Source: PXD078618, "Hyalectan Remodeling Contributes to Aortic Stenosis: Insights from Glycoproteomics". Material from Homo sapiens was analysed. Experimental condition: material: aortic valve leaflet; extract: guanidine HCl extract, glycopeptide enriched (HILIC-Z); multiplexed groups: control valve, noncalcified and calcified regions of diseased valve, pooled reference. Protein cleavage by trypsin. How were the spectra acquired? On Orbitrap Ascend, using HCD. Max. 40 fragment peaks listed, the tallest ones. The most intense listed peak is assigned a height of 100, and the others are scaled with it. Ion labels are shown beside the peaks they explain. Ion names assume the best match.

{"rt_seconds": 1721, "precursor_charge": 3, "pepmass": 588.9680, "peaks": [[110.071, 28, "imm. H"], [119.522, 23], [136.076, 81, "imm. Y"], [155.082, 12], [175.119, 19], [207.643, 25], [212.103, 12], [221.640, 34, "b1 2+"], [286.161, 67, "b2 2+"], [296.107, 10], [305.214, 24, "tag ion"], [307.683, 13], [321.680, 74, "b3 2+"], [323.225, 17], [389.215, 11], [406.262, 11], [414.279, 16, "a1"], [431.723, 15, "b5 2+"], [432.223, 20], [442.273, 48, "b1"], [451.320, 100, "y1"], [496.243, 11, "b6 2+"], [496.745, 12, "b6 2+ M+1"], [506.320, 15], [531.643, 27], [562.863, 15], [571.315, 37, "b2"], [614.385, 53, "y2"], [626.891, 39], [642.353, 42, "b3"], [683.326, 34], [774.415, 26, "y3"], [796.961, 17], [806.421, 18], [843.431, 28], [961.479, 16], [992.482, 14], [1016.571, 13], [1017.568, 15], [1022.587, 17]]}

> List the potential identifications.
(+304.21)-HEAYGEC(+57.02)YK(+304.21)
P(correct): 99%

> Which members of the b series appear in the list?
b1, b2, b3, b5 and b6.

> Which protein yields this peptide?
Collagen alpha-2(VI) chain (COL6A2, P12110), residues 240 to 248.

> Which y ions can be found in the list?
y1, y2 and y3.